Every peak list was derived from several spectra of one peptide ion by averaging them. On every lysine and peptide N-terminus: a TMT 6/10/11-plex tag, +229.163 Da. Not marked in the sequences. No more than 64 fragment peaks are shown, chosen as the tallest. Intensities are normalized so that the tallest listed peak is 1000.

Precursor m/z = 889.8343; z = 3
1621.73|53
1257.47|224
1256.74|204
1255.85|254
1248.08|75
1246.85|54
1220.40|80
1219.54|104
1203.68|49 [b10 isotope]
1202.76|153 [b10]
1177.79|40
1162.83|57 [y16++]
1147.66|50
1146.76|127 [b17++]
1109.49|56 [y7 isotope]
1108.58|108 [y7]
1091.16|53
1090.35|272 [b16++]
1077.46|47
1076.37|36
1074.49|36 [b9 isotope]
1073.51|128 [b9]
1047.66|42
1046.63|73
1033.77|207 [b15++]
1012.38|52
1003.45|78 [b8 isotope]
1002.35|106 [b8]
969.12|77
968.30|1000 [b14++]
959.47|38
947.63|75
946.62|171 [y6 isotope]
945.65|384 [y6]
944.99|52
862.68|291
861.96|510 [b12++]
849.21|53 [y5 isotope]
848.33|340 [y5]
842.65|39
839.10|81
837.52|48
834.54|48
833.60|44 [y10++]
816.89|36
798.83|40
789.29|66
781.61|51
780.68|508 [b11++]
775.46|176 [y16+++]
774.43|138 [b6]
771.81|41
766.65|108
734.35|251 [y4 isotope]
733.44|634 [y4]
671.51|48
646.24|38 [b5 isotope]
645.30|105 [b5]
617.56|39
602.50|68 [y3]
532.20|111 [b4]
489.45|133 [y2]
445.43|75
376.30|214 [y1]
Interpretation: GGTSIEDLAEKYPDMIIK
Estimated confidence: confident
Modifications: only the fixed ones
Bond coverage: 14 of 17
Order not fixed by the main ion series: G1-G2, T3-S4, D7-L8

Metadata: The sample was sourced from Zea mays. The fragmentation method was CID. The fragment scans are low resolution (about ±0.5 m/z).